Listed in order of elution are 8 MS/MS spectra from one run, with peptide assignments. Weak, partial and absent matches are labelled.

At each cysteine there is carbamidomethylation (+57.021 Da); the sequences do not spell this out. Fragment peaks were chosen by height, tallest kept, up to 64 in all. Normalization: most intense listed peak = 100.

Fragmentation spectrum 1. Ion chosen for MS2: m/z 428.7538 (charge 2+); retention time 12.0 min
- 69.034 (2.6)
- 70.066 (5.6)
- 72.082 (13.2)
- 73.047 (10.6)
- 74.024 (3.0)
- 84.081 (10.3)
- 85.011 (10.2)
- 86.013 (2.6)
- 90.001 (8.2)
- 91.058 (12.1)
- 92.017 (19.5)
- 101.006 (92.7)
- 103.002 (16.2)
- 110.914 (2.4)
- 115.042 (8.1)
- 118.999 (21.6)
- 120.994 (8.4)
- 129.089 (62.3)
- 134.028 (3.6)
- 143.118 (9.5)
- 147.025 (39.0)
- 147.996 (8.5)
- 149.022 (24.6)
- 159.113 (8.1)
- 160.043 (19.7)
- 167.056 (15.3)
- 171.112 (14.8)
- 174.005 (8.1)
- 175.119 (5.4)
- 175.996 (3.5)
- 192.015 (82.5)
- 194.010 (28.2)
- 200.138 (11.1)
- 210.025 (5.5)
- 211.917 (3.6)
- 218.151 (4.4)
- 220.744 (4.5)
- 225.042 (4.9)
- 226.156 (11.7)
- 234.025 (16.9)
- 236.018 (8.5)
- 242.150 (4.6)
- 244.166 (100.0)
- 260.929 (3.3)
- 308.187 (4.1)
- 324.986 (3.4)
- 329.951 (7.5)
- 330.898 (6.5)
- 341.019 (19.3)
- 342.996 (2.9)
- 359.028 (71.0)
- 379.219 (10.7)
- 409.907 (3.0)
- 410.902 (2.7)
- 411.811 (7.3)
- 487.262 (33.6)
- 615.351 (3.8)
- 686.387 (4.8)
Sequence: VAAKPQSR, probable
Bonds covered: 5 of 7 | Protein match: Translation initiation factor IF-2 (infB, Q97S57) | Residues: 129-136
Ion assignments:
- 69.034 (2.6) (?)
- 70.066 (5.6) (immonium P)
- 72.082 (13.2) (immonium V)
- 73.047 (10.6) (?)
- 74.024 (3.0) (?)
- 84.081 (10.3) (immonium K-17)
- 85.011 (10.2) (?)
- 86.013 (2.6) (?)
- 90.001 (8.2) (?)
- 91.058 (12.1) (?)
- 92.017 (19.5) (?)
- 101.006 (92.7) (?)
- 103.002 (16.2) (?)
- 110.914 (2.4) (?)
- 115.042 (8.1) (?)
- 118.999 (21.6) (?)
- 120.994 (8.4) (?)
- 129.089 (62.3) (?)
- 134.028 (3.6) (?)
- 143.118 (9.5) (a_2)
- 147.025 (39.0) (?)
- 147.996 (8.5) (?)
- 149.022 (24.6) (?)
- 159.113 (8.1) (?)
- 160.043 (19.7) (?)
- 167.056 (15.3) (?)
- 171.112 (14.8) (b_2)
- 174.005 (8.1) (?)
- 175.119 (5.4) (y_1)
- 175.996 (3.5) (?)
- 192.015 (82.5) (?)
- 194.010 (28.2) (?)
- 200.138 (11.1) (?)
- 210.025 (5.5) (?)
- 211.917 (3.6) (?)
- 218.151 (4.4) (?)
- 220.744 (4.5) (?)
- 225.042 (4.9) (?)
- 226.156 (11.7) (?)
- 234.025 (16.9) (?)
- 236.018 (8.5) (?)
- 242.150 (4.6) (b_3)
- 244.166 (100.0) (?)
- 260.929 (3.3) (?)
- 308.187 (4.1) (y_5^2)
- 324.986 (3.4) (?)
- 329.951 (7.5) (?)
- 330.898 (6.5) (?)
- 341.019 (19.3) (?)
- 342.996 (2.9) (?)
- 359.028 (71.0) (?)
- 379.219 (10.7) (y_7^2)
- 409.907 (3.0) (?)
- 410.902 (2.7) (?)
- 411.811 (7.3) (?)
- 487.262 (33.6) (y_4)
- 615.351 (3.8) (y_5)
- 686.387 (4.8) (y_6)

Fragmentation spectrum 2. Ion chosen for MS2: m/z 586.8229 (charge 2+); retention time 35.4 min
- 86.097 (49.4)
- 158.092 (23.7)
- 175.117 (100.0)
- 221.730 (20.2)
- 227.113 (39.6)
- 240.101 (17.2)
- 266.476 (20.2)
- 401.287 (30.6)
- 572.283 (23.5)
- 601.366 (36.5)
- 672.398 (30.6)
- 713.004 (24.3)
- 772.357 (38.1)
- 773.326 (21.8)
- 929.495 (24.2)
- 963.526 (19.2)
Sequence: SREQAAELIR, confident
Bonds covered: 5 of 9 | Protein match: Oligopeptide transport ATP-binding protein AmiF (amiF, P18766) | Residues: 78-87
Ion assignments:
- 86.097 (49.4) (immonium L/I)
- 158.092 (23.7) (y_1-17)
- 175.117 (100.0) (y_1)
- 221.730 (20.2) (?)
- 227.113 (39.6) (b_2-17)
- 240.101 (17.2) (?)
- 266.476 (20.2) (?)
- 401.287 (30.6) (y_3)
- 572.283 (23.5) (b_5)
- 601.366 (36.5) (y_5)
- 672.398 (30.6) (y_6)
- 713.004 (24.3) (?)
- 772.357 (38.1) (b_7)
- 773.326 (21.8) (?)
- 929.495 (24.2) (y_8)
- 963.526 (19.2) (?)

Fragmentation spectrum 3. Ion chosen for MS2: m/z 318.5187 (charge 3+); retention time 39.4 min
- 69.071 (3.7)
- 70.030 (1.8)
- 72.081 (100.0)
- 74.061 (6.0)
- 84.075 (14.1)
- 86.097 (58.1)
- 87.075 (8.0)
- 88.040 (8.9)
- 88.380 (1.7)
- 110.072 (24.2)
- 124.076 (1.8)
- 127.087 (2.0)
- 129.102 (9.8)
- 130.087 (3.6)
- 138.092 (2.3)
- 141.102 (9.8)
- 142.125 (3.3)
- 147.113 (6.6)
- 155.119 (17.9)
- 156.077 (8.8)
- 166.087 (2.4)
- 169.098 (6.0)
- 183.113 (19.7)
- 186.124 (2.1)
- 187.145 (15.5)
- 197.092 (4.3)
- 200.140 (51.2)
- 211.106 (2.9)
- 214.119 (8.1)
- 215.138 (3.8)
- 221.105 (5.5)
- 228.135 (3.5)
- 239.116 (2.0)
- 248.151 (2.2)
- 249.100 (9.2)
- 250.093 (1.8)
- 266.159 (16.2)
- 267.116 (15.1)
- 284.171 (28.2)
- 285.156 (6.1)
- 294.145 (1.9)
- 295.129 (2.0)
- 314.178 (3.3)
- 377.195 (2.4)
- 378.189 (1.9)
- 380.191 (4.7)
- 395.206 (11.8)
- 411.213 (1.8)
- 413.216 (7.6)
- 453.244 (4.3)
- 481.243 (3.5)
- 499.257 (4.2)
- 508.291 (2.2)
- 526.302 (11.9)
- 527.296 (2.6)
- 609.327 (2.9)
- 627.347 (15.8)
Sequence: VNITLEHK, confident
Bonds covered: 6 of 7 | Protein match: Large ribosomal subunit protein bL33C (rpmG3, P61360) | Residues: 3-10
Ion assignments:
- 69.071 (3.7) (?)
- 70.030 (1.8) (?)
- 72.081 (100.0) (immonium V)
- 74.061 (6.0) (y_1^2)
- 84.075 (14.1) (?)
- 86.097 (58.1) (immonium L/I)
- 87.075 (8.0) (?)
- 88.040 (8.9) (?)
- 88.380 (1.7) (?)
- 110.072 (24.2) (immonium H)
- 124.076 (1.8) (?)
- 127.087 (2.0) (?)
- 129.102 (9.8) (y_1-18)
- 130.087 (3.6) (y_1-17)
- 138.092 (2.3) (?)
- 141.102 (9.8) (?)
- 142.125 (3.3) (?)
- 147.113 (6.6) (y_1)
- 155.119 (17.9) (?)
- 156.077 (8.8) (?)
- 166.087 (2.4) (?)
- 169.098 (6.0) (?)
- 183.113 (19.7) (?)
- 186.124 (2.1) (a_2)
- 187.145 (15.5) (int. IT-28)
- 197.092 (4.3) (b_2-17)
- 200.140 (51.2) (int. NI-28)
- 211.106 (2.9) (?)
- 214.119 (8.1) (b_2)
- 215.138 (3.8) (int. IT)
- 221.105 (5.5) (?)
- 228.135 (3.5) (int. NI)
- 239.116 (2.0) (?)
- 248.151 (2.2) (?)
- 249.100 (9.2) (?)
- 250.093 (1.8) (?)
- 266.159 (16.2) (?)
- 267.116 (15.1) (?)
- 284.171 (28.2) (y_2)
- 285.156 (6.1) (?)
- 294.145 (1.9) (?)
- 295.129 (2.0) (?)
- 314.178 (3.3) (y_5^2)
- 377.195 (2.4) (?)
- 378.189 (1.9) (?)
- 380.191 (4.7) (int. LEH)
- 395.206 (11.8) (y_3-18)
- 411.213 (1.8) (?)
- 413.216 (7.6) (y_3)
- 453.244 (4.3) (?)
- 481.243 (3.5) (int. TLEH)
- 499.257 (4.2) (?)
- 508.291 (2.2) (y_4-18)
- 526.302 (11.9) (y_4)
- 527.296 (2.6) (?)
- 609.327 (2.9) (y_5-18)
- 627.347 (15.8) (y_5)

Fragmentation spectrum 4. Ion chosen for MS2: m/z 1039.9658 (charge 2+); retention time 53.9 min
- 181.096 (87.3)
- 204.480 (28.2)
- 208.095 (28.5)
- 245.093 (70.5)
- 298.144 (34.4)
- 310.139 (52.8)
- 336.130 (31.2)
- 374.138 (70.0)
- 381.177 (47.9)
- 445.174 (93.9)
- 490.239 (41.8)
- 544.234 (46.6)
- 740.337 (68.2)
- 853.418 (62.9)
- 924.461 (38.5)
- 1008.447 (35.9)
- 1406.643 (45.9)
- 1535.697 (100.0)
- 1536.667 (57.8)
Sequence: M(+15.99)PEAVEEESHALSYDEVK, probable
Bonds covered: 9 of 17 | Protein match: ATP-dependent zinc metalloprotease FtsH (ftsH, O69076) | Residues: 628-645
Ion assignments:
- 181.096 (87.3) (b_2-64)
- 204.480 (28.2) (?)
- 208.095 (28.5) (?)
- 245.093 (70.5) (b_2)
- 298.144 (34.4) (?)
- 310.139 (52.8) (b_3-64)
- 336.130 (31.2) (?)
- 374.138 (70.0) (b_3)
- 381.177 (47.9) (b_4-64)
- 445.174 (93.9) (b_4)
- 490.239 (41.8) (y_4)
- 544.234 (46.6) (b_5)
- 740.337 (68.2) (y_6)
- 853.418 (62.9) (y_7)
- 924.461 (38.5) (y_8)
- 1008.447 (35.9) (?)
- 1406.643 (45.9) (y_12)
- 1535.697 (100.0) (y_13)
- 1536.667 (57.8) (?)

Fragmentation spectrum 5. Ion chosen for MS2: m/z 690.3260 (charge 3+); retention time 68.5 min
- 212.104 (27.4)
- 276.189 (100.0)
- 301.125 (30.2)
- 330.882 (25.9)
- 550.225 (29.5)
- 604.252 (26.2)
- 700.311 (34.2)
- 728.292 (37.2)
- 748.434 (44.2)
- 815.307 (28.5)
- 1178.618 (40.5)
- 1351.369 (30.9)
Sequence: YPNSEHYSVEDFNLNIK, possible
Ion assignments:
- 212.104 (27.4) (?)
- 276.189 (100.0) (?)
- 301.125 (30.2) (?)
- 330.882 (25.9) (?)
- 550.225 (29.5) (?)
- 604.252 (26.2) (?)
- 700.311 (34.2) (?)
- 728.292 (37.2) (b_6)
- 748.434 (44.2) (y_6)
- 815.307 (28.5) (?)
- 1178.618 (40.5) (y_10)
- 1351.369 (30.9) (?)

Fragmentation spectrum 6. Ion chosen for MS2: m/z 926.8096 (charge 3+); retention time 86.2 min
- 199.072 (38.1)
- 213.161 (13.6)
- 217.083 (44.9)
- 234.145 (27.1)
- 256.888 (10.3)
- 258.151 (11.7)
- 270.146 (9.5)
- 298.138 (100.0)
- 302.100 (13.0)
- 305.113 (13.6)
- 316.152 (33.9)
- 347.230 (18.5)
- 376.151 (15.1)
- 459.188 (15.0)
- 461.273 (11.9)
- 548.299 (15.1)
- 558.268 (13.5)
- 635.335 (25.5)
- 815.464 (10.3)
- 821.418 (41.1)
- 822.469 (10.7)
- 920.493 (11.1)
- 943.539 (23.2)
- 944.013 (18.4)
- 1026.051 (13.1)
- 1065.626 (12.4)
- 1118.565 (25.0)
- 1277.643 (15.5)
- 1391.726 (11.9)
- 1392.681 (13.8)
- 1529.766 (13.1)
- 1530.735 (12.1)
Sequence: DTVLDGEYPLQRPFNIVWSSNLSK, probable
Bonds covered: 10 of 23 | Protein match: Phosphate-binding protein PstS 2 (pstS2, P0C2M5) | Residues: 119-142
Ion assignments:
- 199.072 (38.1) (b_2-18)
- 213.161 (13.6) (int. VL)
- 217.083 (44.9) (b_2)
- 234.145 (27.1) (y_2)
- 256.888 (10.3) (?)
- 258.151 (11.7) (?)
- 270.146 (9.5) (?)
- 298.138 (100.0) (b_3-18)
- 302.100 (13.0) (int. DGE)
- 305.113 (13.6) (?)
- 316.152 (33.9) (b_3)
- 347.230 (18.5) (y_3)
- 376.151 (15.1) (?)
- 459.188 (15.0) (?)
- 461.273 (11.9) (y_4)
- 548.299 (15.1) (y_5)
- 558.268 (13.5) (?)
- 635.335 (25.5) (y_6)
- 815.464 (10.3) (?)
- 821.418 (41.1) (y_7)
- 822.469 (10.7) (?)
- 920.493 (11.1) (y_8)
- 943.539 (23.2) (?)
- 944.013 (18.4) (?)
- 1026.051 (13.1) (?)
- 1065.626 (12.4) (?)
- 1118.565 (25.0) (?)
- 1277.643 (15.5) (y_11-17)
- 1391.726 (11.9) (y_12)
- 1392.681 (13.8) (?)
- 1529.766 (13.1) (?)
- 1530.735 (12.1) (?)

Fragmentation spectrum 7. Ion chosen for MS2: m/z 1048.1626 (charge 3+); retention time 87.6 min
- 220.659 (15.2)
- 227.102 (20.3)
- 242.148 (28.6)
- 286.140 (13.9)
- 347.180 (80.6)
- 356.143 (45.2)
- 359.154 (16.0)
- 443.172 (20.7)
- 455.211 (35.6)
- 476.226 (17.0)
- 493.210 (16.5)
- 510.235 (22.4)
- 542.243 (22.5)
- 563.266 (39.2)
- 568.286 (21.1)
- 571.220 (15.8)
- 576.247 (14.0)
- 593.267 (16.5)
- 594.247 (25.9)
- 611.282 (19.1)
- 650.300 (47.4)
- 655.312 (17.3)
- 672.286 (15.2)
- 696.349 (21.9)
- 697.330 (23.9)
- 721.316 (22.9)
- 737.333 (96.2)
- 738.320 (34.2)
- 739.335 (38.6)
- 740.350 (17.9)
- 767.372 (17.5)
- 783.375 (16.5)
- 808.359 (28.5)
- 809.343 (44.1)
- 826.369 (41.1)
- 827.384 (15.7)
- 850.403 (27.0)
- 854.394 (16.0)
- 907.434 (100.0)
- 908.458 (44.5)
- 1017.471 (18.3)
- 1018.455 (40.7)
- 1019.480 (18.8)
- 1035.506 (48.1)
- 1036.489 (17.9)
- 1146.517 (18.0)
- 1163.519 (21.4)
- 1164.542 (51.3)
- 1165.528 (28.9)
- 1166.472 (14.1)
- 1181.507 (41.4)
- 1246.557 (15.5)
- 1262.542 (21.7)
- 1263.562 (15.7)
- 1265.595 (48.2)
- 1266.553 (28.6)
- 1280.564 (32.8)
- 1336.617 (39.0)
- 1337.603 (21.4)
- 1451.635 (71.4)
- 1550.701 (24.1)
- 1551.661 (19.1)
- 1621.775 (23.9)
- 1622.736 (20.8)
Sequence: QAFYTQSPEEVLQAVDATEQGLSSSEAEK, confident
Bonds covered: 19 of 28 | Protein match: P-type Ca(2+) transporter (SP_1551, A0A0H2UQU8) | Residues: 24-52
Ion assignments:
- 220.659 (15.2) (?)
- 227.102 (20.3) (int. PE)
- 242.148 (28.6) (int. LQ)
- 286.140 (13.9) (int. AVD)
- 347.180 (80.6) (?)
- 356.143 (45.2) (int. PEE)
- 359.154 (16.0) (int. TEQ)
- 443.172 (20.7) (int. SPEE)
- 455.211 (35.6) (int. PEEV)
- 476.226 (17.0) (y_4)
- 493.210 (16.5) (b_4-17)
- 510.235 (22.4) (b_4)
- 542.243 (22.5) (?)
- 563.266 (39.2) (y_5)
- 568.286 (21.1) (?)
- 571.220 (15.8) (?)
- 576.247 (14.0) (?)
- 593.267 (16.5) (b_5-18)
- 594.247 (25.9) (b_5-17)
- 611.282 (19.1) (b_5)
- 650.300 (47.4) (y_6)
- 655.312 (17.3) (?)
- 672.286 (15.2) (?)
- 696.349 (21.9) (int. PEEVLQ)
- 697.330 (23.9) (?)
- 721.316 (22.9) (b_6-18)
- 737.333 (96.2) (y_7)
- 738.320 (34.2) (?)
- 739.335 (38.6) (b_6)
- 740.350 (17.9) (?)
- 767.372 (17.5) (?)
- 783.375 (16.5) (?)
- 808.359 (28.5) (b_7-18)
- 809.343 (44.1) (b_7-17)
- 826.369 (41.1) (b_7)
- 827.384 (15.7) (?)
- 850.403 (27.0) (y_8)
- 854.394 (16.0) (?)
- 907.434 (100.0) (y_9)
- 908.458 (44.5) (?)
- 1017.471 (18.3) (y_10-18)
- 1018.455 (40.7) (y_10-17)
- 1019.480 (18.8) (?)
- 1035.506 (48.1) (y_10)
- 1036.489 (17.9) (?)
- 1146.517 (18.0) (y_11-18)
- 1163.519 (21.4) (b_10-18)
- 1164.542 (51.3) (y_11)
- 1165.528 (28.9) (?)
- 1166.472 (14.1) (?)
- 1181.507 (41.4) (b_10)
- 1246.557 (15.5) (?)
- 1262.542 (21.7) (?)
- 1263.562 (15.7) (b_11-17)
- 1265.595 (48.2) (y_12)
- 1266.553 (28.6) (?)
- 1280.564 (32.8) (b_11)
- 1336.617 (39.0) (y_13)
- 1337.603 (21.4) (?)
- 1451.635 (71.4) (y_14)
- 1550.701 (24.1) (y_15)
- 1551.661 (19.1) (?)
- 1621.775 (23.9) (y_16)
- 1622.736 (20.8) (?)

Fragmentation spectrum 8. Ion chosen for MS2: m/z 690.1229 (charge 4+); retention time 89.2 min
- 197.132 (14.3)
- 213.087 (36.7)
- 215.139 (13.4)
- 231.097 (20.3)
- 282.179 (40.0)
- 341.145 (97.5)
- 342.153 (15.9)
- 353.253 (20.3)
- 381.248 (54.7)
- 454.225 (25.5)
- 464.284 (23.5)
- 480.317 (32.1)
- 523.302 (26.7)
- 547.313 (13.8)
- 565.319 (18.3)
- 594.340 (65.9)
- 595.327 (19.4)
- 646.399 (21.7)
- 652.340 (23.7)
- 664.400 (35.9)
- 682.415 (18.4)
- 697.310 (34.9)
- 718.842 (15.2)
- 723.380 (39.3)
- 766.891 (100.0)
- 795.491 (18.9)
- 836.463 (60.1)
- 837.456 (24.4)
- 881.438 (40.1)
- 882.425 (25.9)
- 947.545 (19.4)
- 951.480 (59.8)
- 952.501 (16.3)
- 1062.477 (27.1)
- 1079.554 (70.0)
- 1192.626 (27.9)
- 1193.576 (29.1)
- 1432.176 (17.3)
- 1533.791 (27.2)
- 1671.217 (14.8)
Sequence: VPALVTTLSTELPDQLQDLEAGYRK, confident
Bonds covered: 13 of 24 | Protein match: Septation ring formation regulator EzrA (ezrA, Q97RK0) | Residues: 221-245
Ion assignments:
- 197.132 (14.3) (b_2)
- 213.087 (36.7) (int. PD)
- 215.139 (13.4) (int. TL)
- 231.097 (20.3) (int. TE)
- 282.179 (40.0) (?)
- 341.145 (97.5) (int. PDQ)
- 342.153 (15.9) (?)
- 353.253 (20.3) (a_4)
- 381.248 (54.7) (b_4)
- 454.225 (25.5) (?)
- 464.284 (23.5) (?)
- 480.317 (32.1) (b_5)
- 523.302 (26.7) (y_4)
- 547.313 (13.8) (?)
- 565.319 (18.3) (?)
- 594.340 (65.9) (y_5)
- 595.327 (19.4) (?)
- 646.399 (21.7) (?)
- 652.340 (23.7) (y_11-17^2)
- 664.400 (35.9) (b_7-18)
- 682.415 (18.4) (b_7)
- 697.310 (34.9) (?)
- 718.842 (15.2) (?)
- 723.380 (39.3) (y_6)
- 766.891 (100.0) (y_13^2)
- 795.491 (18.9) (b_8)
- 836.463 (60.1) (y_7)
- 837.456 (24.4) (?)
- 881.438 (40.1) (?)
- 882.425 (25.9) (?)
- 947.545 (19.4) (?)
- 951.480 (59.8) (y_8)
- 952.501 (16.3) (?)
- 1062.477 (27.1) (?)
- 1079.554 (70.0) (y_9)
- 1192.626 (27.9) (y_10)
- 1193.576 (29.1) (?)
- 1432.176 (17.3) (?)
- 1533.791 (27.2) (?)
- 1671.217 (14.8) (?)

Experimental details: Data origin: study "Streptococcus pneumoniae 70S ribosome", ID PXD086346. Sampled organism(s): Streptococcus pneumoniae TIGR4. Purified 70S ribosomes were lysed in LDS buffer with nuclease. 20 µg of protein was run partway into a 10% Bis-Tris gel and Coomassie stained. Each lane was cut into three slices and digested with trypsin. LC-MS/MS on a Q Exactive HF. The peptides come from proteins digested with trypsin. Measured on Q Exactive HF.